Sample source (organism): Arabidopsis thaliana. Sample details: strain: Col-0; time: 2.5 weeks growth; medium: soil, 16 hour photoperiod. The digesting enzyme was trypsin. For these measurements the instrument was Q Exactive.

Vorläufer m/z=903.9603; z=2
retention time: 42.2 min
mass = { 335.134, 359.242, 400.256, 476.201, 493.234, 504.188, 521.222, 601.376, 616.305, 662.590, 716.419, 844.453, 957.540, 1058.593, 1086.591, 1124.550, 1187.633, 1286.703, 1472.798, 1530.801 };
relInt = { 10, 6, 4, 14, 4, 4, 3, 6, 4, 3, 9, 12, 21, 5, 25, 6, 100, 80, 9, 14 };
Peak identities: 1187.633 [y10], 1286.703 [y11], 1086.591 [y9], 957.540 [y8], 844.453 [y7], 335.134 [b3], 1472.798 [y12], 359.242 [y3], 601.376 [y5], 504.188 [b4-NH3], 521.222 [b4]
Putative IDs:
* YNGWVTELQDIELAR - 0.99
Monoisotopic mass: 1805.8948 Da; Matched intensity: 81%; Backbone bonds with an ion: 8 of 14; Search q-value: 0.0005; Order not fixed by the main ion series: Y1-G3, Q9-D10, I11-E12, L13-R15